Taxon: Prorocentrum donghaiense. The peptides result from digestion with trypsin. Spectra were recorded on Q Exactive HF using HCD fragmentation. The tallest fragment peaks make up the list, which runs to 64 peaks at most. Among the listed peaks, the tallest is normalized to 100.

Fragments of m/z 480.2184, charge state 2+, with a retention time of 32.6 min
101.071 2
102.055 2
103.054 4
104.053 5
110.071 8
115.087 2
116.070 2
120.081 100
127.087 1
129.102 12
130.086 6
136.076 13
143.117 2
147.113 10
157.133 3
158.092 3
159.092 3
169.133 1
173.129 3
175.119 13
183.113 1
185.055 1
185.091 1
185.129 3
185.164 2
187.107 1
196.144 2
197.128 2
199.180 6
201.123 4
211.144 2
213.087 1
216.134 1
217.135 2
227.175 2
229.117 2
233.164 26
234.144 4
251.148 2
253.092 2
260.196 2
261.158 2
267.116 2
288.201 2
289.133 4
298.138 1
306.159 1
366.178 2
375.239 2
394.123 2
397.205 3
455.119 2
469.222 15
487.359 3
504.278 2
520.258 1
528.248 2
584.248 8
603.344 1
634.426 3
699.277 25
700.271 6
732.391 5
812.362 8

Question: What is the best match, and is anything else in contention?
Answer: FLDDYMR (prob. 0.99)

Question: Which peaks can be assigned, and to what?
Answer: immonium M = 104.053 | immonium F = 120.081 | immonium Y = 136.076 | y1-NH3 = 158.092 | y1 = 175.119 | int. LD-CO = 201.123 | int. LD = 229.117 | a2 = 233.164 | b2 = 261.158 | y2-NH3 = 289.133 | y2 = 306.159 | int. DDY = 394.123 | y3 = 469.222 | y4 = 584.248 | y5 = 699.277 | y6 = 812.362